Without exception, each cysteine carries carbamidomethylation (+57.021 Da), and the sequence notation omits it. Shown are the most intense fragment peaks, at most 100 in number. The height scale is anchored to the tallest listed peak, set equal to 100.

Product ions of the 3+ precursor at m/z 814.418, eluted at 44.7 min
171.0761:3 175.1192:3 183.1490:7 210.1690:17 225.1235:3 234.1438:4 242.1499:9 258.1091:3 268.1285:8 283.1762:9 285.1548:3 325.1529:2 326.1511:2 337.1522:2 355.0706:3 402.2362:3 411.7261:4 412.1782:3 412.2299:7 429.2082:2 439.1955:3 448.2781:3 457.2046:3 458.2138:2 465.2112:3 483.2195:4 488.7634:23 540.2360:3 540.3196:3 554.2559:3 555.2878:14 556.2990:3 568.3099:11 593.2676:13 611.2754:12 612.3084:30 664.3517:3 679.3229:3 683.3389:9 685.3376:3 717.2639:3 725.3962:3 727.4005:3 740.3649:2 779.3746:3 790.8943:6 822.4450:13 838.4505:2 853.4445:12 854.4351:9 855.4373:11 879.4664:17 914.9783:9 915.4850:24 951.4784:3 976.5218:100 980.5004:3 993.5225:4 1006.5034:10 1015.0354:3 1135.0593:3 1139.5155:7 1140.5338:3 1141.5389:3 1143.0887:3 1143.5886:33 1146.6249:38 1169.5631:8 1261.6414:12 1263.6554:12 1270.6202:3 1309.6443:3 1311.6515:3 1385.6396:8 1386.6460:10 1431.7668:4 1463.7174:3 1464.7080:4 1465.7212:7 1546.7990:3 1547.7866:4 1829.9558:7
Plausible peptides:
1) GARGPTGKPGPKGTSGGDGPPGPPGER (probable, 85%)
Molecular formula: C102H165N35O35
Theoretical neutral mass: 2440.2207 Da
Share of listed intensity explained: 36%
Cleavages seen: 8 of 26
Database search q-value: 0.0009
Taxon: Homo sapiens
Measured neutral mass: 2440.232 Da
Fragment matches: {"175.1192": "y1", "283.1762": "int GKP", "411.7261": "b9++", "412.2299": "int RGPT", "488.7634": "b11++", "555.2878": "y5", "612.3084": "y6", "725.3962": "b8", "822.4450": "b9", "879.4664": "b10", "951.4784": "y21++", "976.5218": "b11", "1465.7212": "y16", "1829.9558": "b21"}

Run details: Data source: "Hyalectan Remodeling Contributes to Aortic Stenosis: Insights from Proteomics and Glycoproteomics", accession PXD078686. The sample comes from Homo sapiens. Sample conditions: material: aortic valve leaflet; extract: 4 M guanidine hydrochloride extract (core matrisome), deglycosylated. The sample was digested using trypsin. Instrument: Q Exactive HF; fragmentation: HCD.